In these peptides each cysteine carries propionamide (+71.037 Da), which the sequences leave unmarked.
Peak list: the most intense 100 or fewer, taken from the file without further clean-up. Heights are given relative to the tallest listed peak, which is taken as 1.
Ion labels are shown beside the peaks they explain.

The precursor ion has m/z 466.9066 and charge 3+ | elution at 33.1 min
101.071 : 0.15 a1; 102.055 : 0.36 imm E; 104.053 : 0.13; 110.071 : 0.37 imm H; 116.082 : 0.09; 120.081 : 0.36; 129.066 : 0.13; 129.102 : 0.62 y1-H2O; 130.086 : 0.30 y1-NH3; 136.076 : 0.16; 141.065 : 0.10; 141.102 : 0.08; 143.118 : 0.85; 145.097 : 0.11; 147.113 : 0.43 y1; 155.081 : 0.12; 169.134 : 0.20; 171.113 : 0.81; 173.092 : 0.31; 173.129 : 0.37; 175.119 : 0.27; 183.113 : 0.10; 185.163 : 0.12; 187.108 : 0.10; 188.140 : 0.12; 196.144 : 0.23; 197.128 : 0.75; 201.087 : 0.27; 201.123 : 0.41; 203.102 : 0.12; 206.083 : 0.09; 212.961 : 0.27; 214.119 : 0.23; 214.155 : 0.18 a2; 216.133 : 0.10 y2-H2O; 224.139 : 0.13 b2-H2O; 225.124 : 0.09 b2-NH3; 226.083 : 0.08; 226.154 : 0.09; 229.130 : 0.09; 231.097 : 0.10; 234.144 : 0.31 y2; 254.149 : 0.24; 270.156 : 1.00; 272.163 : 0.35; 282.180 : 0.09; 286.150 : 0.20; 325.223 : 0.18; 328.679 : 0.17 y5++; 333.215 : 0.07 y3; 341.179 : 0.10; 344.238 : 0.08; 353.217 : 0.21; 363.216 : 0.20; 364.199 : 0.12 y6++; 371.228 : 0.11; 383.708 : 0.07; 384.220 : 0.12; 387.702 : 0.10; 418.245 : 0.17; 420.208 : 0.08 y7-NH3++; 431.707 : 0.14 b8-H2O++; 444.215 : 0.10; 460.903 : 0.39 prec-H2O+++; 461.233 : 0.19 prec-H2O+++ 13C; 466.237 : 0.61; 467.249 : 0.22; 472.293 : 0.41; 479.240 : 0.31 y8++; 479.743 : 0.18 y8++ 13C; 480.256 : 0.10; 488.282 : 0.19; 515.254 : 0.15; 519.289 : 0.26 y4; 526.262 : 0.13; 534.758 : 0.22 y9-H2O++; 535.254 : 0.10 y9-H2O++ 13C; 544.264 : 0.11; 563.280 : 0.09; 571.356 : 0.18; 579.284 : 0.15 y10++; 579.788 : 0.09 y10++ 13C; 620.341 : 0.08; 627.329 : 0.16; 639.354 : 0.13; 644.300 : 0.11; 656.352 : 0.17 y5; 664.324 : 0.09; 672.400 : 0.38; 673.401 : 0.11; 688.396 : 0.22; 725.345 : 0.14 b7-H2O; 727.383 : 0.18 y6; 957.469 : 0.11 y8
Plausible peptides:
1. QLAETEAHWVSK - high, 99%
Theoretical neutral mass: 1397.6939 Da
Precursor mass error: +2.9 ppm
Explained intensity: 30%
Bonds covered: 8 of 11
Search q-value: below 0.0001
Protein match: AIG1-type G domain-containing protein (LOC768255, A0A3Q1MAF9)
Residues whose order the peaks leave open: Q1-L2, A3-E4, T5-E6

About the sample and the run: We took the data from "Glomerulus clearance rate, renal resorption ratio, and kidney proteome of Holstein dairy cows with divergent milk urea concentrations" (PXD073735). Biological source: Bos taurus. The sample: strain: German Holstein; material: kidney cortex and medulla; medium: total mixed ration, 15% crude protein. The protein sample was treated with trypsin for digestion. Data acquired on Q Exactive HF.